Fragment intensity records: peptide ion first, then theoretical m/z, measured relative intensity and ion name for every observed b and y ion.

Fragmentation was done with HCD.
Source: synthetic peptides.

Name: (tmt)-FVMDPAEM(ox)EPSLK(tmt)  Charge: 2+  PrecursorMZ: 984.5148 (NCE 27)
376.2757 18 y1
377.2386 14 b1
476.3070 17 b2
489.3598 3 y2
576.3918 1 y3
607.3475 13 b3
623.8312 4 y9 2+
673.4446 29 y4
722.3745 100 b4
802.4872 4 y5
890.4644 3 b6
949.5226 5 y6
1019.5070 5 b7
1078.5652 1 y7
1166.5424 1 b8
1246.6550 28 y9
1295.5850 4 b9
1361.6820 3 y10
1492.7225 2 y11
1592.7538 1 b12

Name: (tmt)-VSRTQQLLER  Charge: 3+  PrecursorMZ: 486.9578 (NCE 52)
175.1190 100 y1
286.6895 7 b3 2+
304.1616 16 y2
329.2386 45 b1
337.2133 6 b4 2+
401.2426 9 b5 2+
416.2707 20 b2
417.2456 18 y3
465.2719 17 b6 2+
530.3297 15 y4
565.8174 2 y9 2+
658.3882 6 y5
673.4194 6 b4
786.4468 4 y6
801.4780 3 b5
887.4945 7 y7

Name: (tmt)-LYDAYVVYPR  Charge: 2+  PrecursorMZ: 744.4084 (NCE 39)
175.1190 40 y1
272.1717 69 y2
317.1896 1 y5 2+
343.2543 88 b1
435.2350 27 y3
506.3176 21 b2
534.3035 17 y4
621.3445 94 b3
633.3719 12 y5
692.3817 63 b4
796.4352 10 y6
855.4450 99 b5
867.4723 100 y7
954.5134 64 b6
982.4993 16 y8
1053.5818 29 b7
1145.5626 34 y9
1216.6451 5 b8
1313.6979 6 b9

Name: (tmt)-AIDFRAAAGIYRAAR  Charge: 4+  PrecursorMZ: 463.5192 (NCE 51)
175.1190 80 y1
237.1508 2 y4 2+
246.1561 15 y2
301.2073 100 b1
317.1932 41 y3
318.6824 4 y5 2+
375.2245 7 y6 2+
403.7352 4 y7 2+
414.2914 32 b2
416.7476 11 b5 2+
439.2538 14 y8 2+
441.5862 4 y12 3+
452.2661 3 b6 2+
474.7723 9 y9 2+
487.7847 5 b7 2+
510.2909 13 y10 2+
523.3032 7 b8 2+
529.3184 76 b3
551.8140 3 b9 2+
636.3576 1 y5
676.3867 5 b4

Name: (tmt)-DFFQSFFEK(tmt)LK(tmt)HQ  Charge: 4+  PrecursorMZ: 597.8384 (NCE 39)
147.0764 13 y1
284.1353 31 y2
345.1971 36 b1
463.2869 5 y7 3+
492.2656 100 b2
556.3712 14 y5 2+
620.8925 27 y6 2+
639.3340 70 b3
641.3932 8 y3
694.4268 48 y7 2+
702.4061 13 b11 3+
754.4773 9 y4
767.3926 19 b4
767.9609 17 y8 2+
811.4769 24 y9 2+
817.9346 6 b9 2+
854.4246 19 b5
875.5062 8 y10 2+
1001.4930 5 b6

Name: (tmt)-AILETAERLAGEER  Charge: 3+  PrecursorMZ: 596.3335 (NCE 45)
175.1190 33 y1
301.2073 76 b1
304.1616 49 y2
414.2914 100 b2
415.7276 14 y7 2+
433.2041 3 y3
490.2256 14 y4
527.3754 66 b3
561.2627 48 y5
566.2913 9 y10 2+
613.8690 4 b9 2+
656.4180 54 b4
674.3468 20 y6
687.3546 4 y12 2+
743.8966 4 y13 2+
757.4657 15 b5

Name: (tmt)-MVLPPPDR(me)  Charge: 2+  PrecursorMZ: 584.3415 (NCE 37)
189.1346 78 y1
298.1635 1 y5 2+
304.1616 2 y2
361.2107 43 b1
401.2143 3 y3
460.2791 65 b2
498.2671 8 y4
573.3632 100 b3
595.3198 56 y5
670.4160 4 b4
708.4039 16 y6
807.4723 17 y7
979.5484 6 b7

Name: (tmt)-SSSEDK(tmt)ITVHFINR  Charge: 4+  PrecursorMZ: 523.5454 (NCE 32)
175.1190 10 y1
275.1608 1 y4 2+
289.1619 6 y2
317.2022 2 b1
343.6903 68 y5 2+
393.2245 5 y6 2+
402.2459 38 y3
404.2343 4 b2
443.7483 5 y7 2+
452.9486 10 y9 3+
491.2663 8 b3
500.2903 4 y8 2+
514.9558 24 b10 3+
546.8005 88 b6 2+
549.3143 100 y4
563.3158 1 y12 3+
563.9786 7 b11 3+
592.3265 3 y13 3+
601.6733 2 b12 3+
603.3425 42 b7 2+
620.3089 7 b4
639.6876 5 b13 3+
653.8664 84 b8 2+
678.9193 2 y9 2+
686.3733 58 y5
703.4006 96 b9 2+
735.3358 16 b5
771.9301 7 b10 2+
785.4417 17 y6
886.4894 13 y7
887.9861 1 y13 2+
999.5734 1 y8

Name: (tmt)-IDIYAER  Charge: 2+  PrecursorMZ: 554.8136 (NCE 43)
175.1190 100 y1
304.1616 12 y2
343.2543 16 b1
375.1987 7 y3
458.2812 98 b2
538.2620 8 y4
571.3653 46 b3
651.3461 44 y5
734.4286 27 b4
766.3730 10 y6
805.4657 9 b5

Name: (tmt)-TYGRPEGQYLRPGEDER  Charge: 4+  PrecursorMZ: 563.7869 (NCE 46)
175.1190 51 y1
304.1616 100 y2
331.2179 18 b1
351.6563 1 y6 2+
354.2055 8 b4 2+
419.1885 5 y3
467.2532 7 b6 2+
494.2812 12 b2
495.7639 6 b7 2+
517.6141 1 b11 3+
548.2311 2 y4
551.3027 12 b3
559.7932 20 b8 2+
567.7805 1 y9 2+
605.2526 9 y5
611.9863 1 b14 3+
641.3249 7 b9 2+
650.3287 3 b15 3+
660.3206 6 y11 2+
697.8669 4 b10 2+
702.3053 31 y6
707.4038 2 b4
724.8419 3 y12 2+
773.3682 4 y13 2+
961.4612 2 y16 2+
990.5206 1 b7

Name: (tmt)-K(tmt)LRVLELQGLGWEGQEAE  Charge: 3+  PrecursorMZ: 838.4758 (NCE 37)
148.0604 32 y1
219.0975 18 y2
348.1401 2 y3
428.8103 4 b3 2+
534.8865 4 b5 2+
587.4281 6 b1
599.4078 25 b6 2+
655.9498 13 b7 2+
700.5121 2 b2
719.9791 34 b8 2+
748.4899 79 b9 2+
805.0319 41 b10 2+
833.5426 100 b11 2+
926.5823 17 b12 2+
991.1036 16 b13 2+
1019.6143 8 b14 2+
1083.6436 5 b15 2+
1197.8083 3 b6
1310.8925 2 b7
1438.9510 2 b8
1495.9724 2 b9
1666.0780 2 b11

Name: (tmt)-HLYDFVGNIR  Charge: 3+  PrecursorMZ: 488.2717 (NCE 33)
175.1190 13 y1
184.1182 5 b1 2+
240.6602 5 b2 2+
279.6715 1 y5 2+
288.2030 6 y2
322.1919 5 b3 2+
367.2291 85 b1
379.7054 60 b4 2+
402.2459 5 y3
453.2396 3 b5 2+
459.2674 100 y4
480.3132 63 b2
558.3358 42 y5
643.3765 5 b3
705.4042 25 y6
758.4034 44 b4
820.4312 22 y7
905.4719 7 b5
983.4945 3 y8

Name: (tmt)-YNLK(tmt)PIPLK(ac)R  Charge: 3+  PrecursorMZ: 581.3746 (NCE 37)
175.1190 51 y1
345.2245 2 y2
393.2336 13 b1
489.3128 100 b4 2+
507.2765 19 b2
537.8392 9 b5 2+
555.3613 39 y4
561.8817 13 y7 2+
594.3813 98 b6 2+
618.4237 10 y8 2+
620.3605 12 b3
642.9077 3 b7 2+
668.4454 2 y5
675.4451 20 y9 2+
699.4497 23 b8 2+
765.4981 66 y6
784.5024 17 b9 2+
977.6184 4 b4
1187.7552 3 b6

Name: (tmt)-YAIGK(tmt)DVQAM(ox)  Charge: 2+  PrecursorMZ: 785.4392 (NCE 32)
166.0532 3 y1
237.0903 3 y2
393.2336 22 b1
464.2707 24 b2
496.3207 5 b5 2+
553.8342 100 b6 2+
577.3547 18 b3
603.3683 30 b7 2+
634.3762 4 b4
667.3976 85 b8 2+
702.9162 58 b9 2+
936.5022 1 y6
991.6341 1 b5
993.5236 6 y7
1106.6610 9 b6
1177.6448 8 y9
1205.7294 4 b7